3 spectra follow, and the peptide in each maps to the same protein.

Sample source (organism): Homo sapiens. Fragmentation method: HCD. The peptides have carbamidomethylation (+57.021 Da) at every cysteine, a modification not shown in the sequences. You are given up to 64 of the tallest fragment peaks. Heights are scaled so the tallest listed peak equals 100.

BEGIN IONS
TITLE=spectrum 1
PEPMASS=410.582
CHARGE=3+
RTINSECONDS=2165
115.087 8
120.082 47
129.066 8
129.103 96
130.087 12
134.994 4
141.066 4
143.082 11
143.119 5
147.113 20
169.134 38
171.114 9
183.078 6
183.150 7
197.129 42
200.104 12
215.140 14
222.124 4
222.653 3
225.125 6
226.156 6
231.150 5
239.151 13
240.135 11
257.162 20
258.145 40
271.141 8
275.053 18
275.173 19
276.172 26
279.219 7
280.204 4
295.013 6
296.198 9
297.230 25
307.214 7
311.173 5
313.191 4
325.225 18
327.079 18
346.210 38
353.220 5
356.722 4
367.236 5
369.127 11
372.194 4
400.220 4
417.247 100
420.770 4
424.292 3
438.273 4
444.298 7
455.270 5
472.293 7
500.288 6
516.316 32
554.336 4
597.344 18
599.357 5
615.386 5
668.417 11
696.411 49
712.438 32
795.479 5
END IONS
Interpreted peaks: 417.247 [y4], 129.103 [y1-H2O], 696.411 [b6-H2O], 120.082 [Imm-F], 197.129 [internal PV], 258.145 [y2-NH3], 169.134 [internal PV-CO], 346.210 [y3], 516.316 [y5], 712.438 [y7], 276.172 [internal FK], 147.113 [y1], 257.162 [y2-H2O], 275.173 [y2], 597.344 [b5-H2O], 325.225 [internal KPV], 215.140 [a2], 200.104 [internal AQ], 130.087 [y1-NH3], 143.082 [internal AA], 296.198 [internal PVV], 171.114 [internal VA], 115.087 [internal AA-CO], 271.141 [internal AAQ], 472.293 [internal FKPV], 500.288 [b4-H2O], 225.125 [b2-H2O], 226.156 [internal KP], 143.119 [internal VA-CO], 367.236 [internal PVVA], 795.479 [b7-H2O], 615.386 [y6], 356.722 [y7 2+], 438.273 [internal PVVAA], 420.770 [y8 2+], 400.220 [y4-NH3], 372.194 [b3-H2O], 424.292 [internal KPVV]
Peptide call: ELFKPVVAAQK [firm]

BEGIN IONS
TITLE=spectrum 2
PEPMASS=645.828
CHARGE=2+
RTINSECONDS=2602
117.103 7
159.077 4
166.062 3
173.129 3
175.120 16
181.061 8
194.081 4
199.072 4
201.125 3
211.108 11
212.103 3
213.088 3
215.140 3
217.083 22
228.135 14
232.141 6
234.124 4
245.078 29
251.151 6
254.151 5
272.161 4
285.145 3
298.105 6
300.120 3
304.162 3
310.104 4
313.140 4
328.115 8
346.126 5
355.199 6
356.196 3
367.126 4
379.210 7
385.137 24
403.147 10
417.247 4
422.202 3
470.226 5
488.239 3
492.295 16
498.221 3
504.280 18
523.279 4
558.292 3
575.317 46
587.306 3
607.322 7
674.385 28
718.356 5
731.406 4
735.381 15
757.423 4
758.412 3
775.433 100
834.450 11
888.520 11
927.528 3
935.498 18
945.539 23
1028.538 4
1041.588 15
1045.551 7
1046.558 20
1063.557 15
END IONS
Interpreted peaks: 775.433 [y7], 575.317 [y5], 245.078 [b2], 674.385 [y6], 385.137 [b4-H2O], 945.539 [y9], 217.083 [a2], 504.280 [y4], 175.120 [y1], 888.520 [y8], 403.147 [b4], 328.115 [b3-H2O], 346.126 [b3], 254.151 [internal TGI-H2O], 272.161 [internal TGI], 417.247 [y3], 757.423 [y7-H2O], 159.077 [internal TG], 304.162 [y2], 173.129 [internal TV-CO], 498.221 [b5-H2O], 558.292 [y5-NH3], 758.412 [y7-NH3], 215.140 [internal IT], 927.528 [y9-H2O], 201.125 [internal TV]
Peptide call: DETGITVASLER [good]

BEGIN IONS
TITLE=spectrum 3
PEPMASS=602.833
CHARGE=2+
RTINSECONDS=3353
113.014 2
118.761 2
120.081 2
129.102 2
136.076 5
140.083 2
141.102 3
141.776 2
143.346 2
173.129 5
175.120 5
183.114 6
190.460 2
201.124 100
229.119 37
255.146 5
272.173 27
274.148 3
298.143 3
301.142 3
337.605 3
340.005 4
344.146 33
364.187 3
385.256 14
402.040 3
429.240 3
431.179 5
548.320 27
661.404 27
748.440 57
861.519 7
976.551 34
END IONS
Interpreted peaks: 201.124 [a2], 748.440 [y6], 229.119 [b2], 976.551 [y8], 344.146 [b3], 272.173 [y2], 661.404 [y5], 548.320 [y4], 385.256 [y3], 861.519 [y7], 175.120 [y1], 136.076 [Imm-Y], 255.146 [y2-NH3], 364.187 [internal SLY]
Peptide call: DIDLSLYIPR [firm]

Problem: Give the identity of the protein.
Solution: Zinc finger CCCH domain-containing protein 15 (ZC3H15, Q8WU90).

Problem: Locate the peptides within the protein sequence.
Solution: ELFKPVVAAQK (83-93), DIDLSLYIPR (331-340), DETGITVASLER (343-354).

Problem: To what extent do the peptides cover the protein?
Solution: Covered residues: 33/426 (8%).